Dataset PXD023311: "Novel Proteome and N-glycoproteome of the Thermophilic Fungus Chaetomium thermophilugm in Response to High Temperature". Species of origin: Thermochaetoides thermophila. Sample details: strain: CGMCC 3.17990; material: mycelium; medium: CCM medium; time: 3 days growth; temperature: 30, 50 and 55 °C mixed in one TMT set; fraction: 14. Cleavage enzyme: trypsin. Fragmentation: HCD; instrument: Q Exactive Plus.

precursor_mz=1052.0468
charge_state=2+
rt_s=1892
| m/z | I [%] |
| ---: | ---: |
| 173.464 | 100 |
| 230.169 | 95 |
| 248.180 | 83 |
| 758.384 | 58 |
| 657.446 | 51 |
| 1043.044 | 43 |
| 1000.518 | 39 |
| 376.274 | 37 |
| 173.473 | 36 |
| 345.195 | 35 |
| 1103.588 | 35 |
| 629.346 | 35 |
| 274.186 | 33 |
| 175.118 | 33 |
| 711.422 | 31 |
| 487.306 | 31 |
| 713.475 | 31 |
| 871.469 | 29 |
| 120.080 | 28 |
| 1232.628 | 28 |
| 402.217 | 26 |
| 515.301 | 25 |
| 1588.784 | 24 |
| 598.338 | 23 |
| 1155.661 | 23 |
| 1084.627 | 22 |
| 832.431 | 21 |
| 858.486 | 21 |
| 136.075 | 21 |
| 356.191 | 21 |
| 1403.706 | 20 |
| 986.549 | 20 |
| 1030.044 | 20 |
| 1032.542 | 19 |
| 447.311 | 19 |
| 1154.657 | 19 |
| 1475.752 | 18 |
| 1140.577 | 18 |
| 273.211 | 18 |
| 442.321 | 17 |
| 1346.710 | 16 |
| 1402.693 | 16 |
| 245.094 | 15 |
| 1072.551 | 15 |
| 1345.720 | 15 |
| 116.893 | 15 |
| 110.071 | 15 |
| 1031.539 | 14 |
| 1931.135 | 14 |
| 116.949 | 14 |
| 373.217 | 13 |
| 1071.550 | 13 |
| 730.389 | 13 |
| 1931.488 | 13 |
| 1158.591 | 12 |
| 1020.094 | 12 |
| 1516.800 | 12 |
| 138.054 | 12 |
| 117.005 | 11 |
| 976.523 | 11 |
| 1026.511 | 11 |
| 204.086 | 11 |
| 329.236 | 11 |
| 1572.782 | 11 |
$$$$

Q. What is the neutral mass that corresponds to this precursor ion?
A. Mass (neutral) 2102.079 Da, computed as (m/z − 1.00728) × 2.

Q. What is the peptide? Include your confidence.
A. (+229.16)-DGINELEASIMITNPTR - 99%

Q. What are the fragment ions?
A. {"tag ion": 230.169, "b5": 758.384, "precursor-H2O²⁺": 1043.044, "b7": 1000.518, "b1": 345.195, "y10": 1103.588, "b4": 629.346, "y1": 175.118, "a3": 487.306, "b6": 871.469, "y11": 1232.628, "b2": 402.217, "b3": 515.301, "y14": 1588.784, "y7": 832.431, "y3-NH3": 356.191, "b11+i": 1403.706, "y9": 1032.542, "b9-H2O": 1140.577, "b11": 1402.693, "b8+i": 1072.551, "y12": 1345.720, "y3": 373.217, "b8": 1071.550, "a5": 730.389, "b9": 1158.591}

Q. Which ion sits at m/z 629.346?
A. m/z 629.346 is b4: the first 4 residues (DGIN), charge 1+.

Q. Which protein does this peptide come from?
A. L-asparaginase-like protein (CTHT_0041660, G0SAB3, Chaetomium thermophilum), residues 96 to 112.